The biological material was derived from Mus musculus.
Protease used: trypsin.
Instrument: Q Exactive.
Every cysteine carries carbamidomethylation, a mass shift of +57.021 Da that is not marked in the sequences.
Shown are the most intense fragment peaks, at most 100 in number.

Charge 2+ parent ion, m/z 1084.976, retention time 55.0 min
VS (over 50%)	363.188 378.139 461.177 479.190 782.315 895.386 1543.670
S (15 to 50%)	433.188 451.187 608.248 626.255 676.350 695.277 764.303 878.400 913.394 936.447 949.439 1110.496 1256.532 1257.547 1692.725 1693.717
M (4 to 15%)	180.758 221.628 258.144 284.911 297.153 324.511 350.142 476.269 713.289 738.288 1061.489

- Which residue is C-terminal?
  Lysine, symbol K.

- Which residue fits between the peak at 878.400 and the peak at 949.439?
  Observed 71.039, residue mass 71.037, matched to alanine (A).

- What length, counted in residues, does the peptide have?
  19 residues in total.

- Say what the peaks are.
  363.188 y3 +SEK, 476.269 y4 +I, 676.350 y6 +AE, 878.400 y8 +SD, 949.439 y9 +A, 1256.532 y11 +FC, 1543.670 y14 +SSL, 378.139 b3 +(pyro)-QEH, 479.190 b4 +T, 626.255 b5 +F, 713.289 b6 +S, 913.394 b8 +SL, 258.144 y2-H2O, 461.177 b4-H2O, 608.248 b5-H2O, 695.277 b6-H2O, 782.315 b7-H2O, 895.386 b8-H2O, 738.288 b13-H2O++, 350.142 a3

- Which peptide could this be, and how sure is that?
  * (pyro)-QEHTFSSLFCASDAEISEK 0.99

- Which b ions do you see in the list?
  b3, b4, b5, b6 and b8.

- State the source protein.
  Murinoglobulin-1 (Mug1, P28665), residues 914 to 932.

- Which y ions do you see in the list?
  y3, y4, y6, y8, y9, y11 and y14.

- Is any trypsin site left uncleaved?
  Zero.